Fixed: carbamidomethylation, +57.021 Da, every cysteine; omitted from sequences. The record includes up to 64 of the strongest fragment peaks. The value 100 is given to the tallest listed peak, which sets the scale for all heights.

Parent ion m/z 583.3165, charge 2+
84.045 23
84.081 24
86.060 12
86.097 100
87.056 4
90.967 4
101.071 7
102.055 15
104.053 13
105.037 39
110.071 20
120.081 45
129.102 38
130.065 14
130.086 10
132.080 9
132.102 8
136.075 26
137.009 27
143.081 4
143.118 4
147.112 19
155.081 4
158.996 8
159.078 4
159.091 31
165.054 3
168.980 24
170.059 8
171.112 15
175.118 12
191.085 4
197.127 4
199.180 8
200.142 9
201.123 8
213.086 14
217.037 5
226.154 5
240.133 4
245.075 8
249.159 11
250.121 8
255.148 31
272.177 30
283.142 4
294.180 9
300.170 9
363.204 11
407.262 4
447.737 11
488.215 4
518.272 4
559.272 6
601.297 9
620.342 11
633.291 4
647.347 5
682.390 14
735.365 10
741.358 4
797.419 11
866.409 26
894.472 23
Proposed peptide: LGTPDFQLFK
Match confidence: almost certain
Elemental formula: C56H84N12O15; Calculated monoisotopic mass: 1164.6179 Da; Mass error: +0.5 ppm; Share of listed intensity explained: 42%; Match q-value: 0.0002
Annotated peaks: 84.05 (immonium Q-NH3), 84.08 (immonium K-NH3), 86.10 (immonium L/I), 101.07 (immonium Q), 120.08 (immonium F), 129.10 (y1-H2O), 130.09 (y1-NH3), 143.12 (a2), 147.11 (y1), 171.11 (b2), 294.18 (y2), 407.26 (y3), 447.74 (y7²⁺), 488.22 (int PDFQ), 601.30 (int PDFQL), 682.39 (y5), 741.36 (b7-H2O), 797.42 (y6), 894.47 (y7)

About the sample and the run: The study covers Macaca mulatta and Rattus norvegicus. Sample conditions: material: dorsolateral prefrontal cortex; time: 15.5 years of age; age group: young; extract: heat-stable fraction, total lysate (unenriched). Protease: trypsin. For these measurements the instrument was Q Exactive.